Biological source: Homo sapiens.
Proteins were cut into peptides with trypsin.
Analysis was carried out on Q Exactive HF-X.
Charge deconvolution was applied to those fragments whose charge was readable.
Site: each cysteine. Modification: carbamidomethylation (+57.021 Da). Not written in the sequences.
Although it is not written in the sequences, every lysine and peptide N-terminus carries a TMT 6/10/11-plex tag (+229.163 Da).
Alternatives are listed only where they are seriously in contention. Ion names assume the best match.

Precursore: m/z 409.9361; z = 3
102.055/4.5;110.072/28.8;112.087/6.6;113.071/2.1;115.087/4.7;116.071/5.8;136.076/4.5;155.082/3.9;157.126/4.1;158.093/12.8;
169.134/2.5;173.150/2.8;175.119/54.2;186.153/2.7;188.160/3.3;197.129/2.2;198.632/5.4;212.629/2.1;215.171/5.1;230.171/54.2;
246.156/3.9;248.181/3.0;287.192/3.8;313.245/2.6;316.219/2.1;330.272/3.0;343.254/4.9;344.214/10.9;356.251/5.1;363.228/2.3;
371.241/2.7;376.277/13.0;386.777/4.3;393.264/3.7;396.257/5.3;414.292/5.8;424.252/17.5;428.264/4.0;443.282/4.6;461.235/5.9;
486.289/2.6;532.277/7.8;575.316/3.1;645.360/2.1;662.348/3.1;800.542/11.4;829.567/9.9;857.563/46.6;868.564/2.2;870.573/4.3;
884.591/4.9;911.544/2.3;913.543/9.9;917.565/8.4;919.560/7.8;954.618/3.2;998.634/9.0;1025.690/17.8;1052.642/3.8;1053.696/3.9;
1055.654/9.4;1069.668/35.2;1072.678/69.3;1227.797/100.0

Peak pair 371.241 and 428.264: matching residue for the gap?
Observed 57.023, residue mass 57.021, matched to glycine (G).

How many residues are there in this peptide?
Length: 7 residues.

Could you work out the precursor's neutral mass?
Neutral mass = 3 × (m/z − 1.00728) = 1226.786 Da.

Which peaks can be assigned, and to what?
immonium R-NH3 (112.087); y1-NH3 (158.093); y1 (175.119); tag ion (230.171); a1 (316.219); b1 (344.214); y3 (371.241); y5++ (393.264); y4 (428.264); b2 (443.282); b3 (800.542); a4 (829.567); b4 (857.563); y6 (884.591); b5 (954.618); precursor (1227.797)

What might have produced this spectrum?
  NVKGPVR, almost certain, 99%

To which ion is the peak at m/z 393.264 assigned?
m/z 393.264 is labelled y5++, which refers to the last 5 residues (KGPVR), charge 2+.

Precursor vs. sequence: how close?
A theoretical m/z of 409.9361 puts the error at 0.0 ppm.